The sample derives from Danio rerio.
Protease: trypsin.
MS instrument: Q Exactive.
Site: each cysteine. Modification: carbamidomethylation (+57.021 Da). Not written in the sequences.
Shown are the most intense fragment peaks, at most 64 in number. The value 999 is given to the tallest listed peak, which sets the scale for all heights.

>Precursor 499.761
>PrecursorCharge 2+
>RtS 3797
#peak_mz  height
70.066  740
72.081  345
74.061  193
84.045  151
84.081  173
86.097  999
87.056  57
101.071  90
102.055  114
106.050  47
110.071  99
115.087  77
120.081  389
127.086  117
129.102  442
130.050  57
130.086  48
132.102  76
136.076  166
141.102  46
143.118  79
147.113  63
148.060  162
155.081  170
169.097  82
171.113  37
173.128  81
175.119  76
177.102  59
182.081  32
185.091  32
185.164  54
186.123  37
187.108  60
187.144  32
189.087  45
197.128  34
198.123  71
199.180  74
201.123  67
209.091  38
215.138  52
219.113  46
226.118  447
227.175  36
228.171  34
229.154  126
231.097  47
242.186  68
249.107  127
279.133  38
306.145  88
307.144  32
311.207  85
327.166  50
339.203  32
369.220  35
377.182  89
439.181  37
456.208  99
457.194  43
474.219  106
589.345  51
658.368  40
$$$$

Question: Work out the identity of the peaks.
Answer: 148.060 (y1 +E) | 249.107 (y2 +T) | 474.219 (y4 +PQ) | 155.081 (b2 +GP) | 226.118 (b3 +A) | 339.203 (b4 +I) | 130.050 (y1-H2O) | 231.097 (y2-H2O) | 456.208 (y4-H2O) | 457.194 (y4-NH3) | 127.086 (a2) | 198.123 (a3) | 311.207 (a4) | 141.102 (int(PA-CO)) | 169.097 (int(PA)) | 173.128 (int(IS-CO)) | 187.108 (int(SV)) | 197.128 (int(VP)) | 201.123 (int(IS)) | 327.166 (int(PQT)) | 70.066 (P immonium) | 72.081 (V immonium) | 74.061 (T immonium) | 84.045 (E-H2O immonium) | 86.097 (L/I immonium) | 101.071 (Q immonium) | 102.055 (E immonium)

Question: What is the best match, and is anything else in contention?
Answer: GPAISVPQTE
Probability correct: 99%

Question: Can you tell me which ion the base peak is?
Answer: m/z 86.097 corresponds to L/I immonium, i.e. the immonium ion of leucine or isoleucine.

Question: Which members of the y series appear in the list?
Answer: y1, y2 and y4.

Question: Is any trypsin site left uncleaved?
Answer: It has none.

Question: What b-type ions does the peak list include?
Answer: b2, b3 and b4.